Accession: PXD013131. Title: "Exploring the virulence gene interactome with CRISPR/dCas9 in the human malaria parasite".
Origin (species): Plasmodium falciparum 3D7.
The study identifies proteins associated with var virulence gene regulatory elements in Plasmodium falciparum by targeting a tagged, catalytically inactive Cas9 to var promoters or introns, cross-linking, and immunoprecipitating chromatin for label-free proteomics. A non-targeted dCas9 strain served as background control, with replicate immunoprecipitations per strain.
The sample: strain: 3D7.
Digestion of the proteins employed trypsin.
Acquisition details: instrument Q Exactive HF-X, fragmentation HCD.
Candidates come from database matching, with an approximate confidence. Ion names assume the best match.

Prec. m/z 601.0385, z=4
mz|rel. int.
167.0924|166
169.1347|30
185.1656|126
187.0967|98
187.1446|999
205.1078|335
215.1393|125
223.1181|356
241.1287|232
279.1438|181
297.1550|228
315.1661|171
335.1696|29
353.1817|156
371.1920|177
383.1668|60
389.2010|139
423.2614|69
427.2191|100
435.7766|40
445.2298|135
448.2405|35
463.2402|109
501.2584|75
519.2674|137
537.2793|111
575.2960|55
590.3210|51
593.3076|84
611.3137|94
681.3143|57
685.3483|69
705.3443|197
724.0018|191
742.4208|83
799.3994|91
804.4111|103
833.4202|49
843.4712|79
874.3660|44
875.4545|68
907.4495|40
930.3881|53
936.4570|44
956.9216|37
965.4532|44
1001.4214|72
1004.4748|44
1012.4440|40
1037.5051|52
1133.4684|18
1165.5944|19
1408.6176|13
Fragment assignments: 423.26 = y3 +YLK, 799.40 = y6 +FND, 936.46 = y7 +H, 1037.51 = y8 +T, 1165.59 = y9 +K, 389.20 = y9^3, 965.45 = y15^2, 215.14 = b2 +TL, 187.14 = a2, 353.18 = internal LQE-18, 371.19 = internal LQE
First choice: TLQEEDNDKYKTHFNDYLK
Match confidence: 90%
Formula: C106H157N27O37; Theoretical neutral mass: 2400.1234 Da; Precursor error: +0.6 ppm; Bond coverage: 7 of 18; Protein's organism: Plasmodium falciparum; Measured neutral mass: 2400.125 Da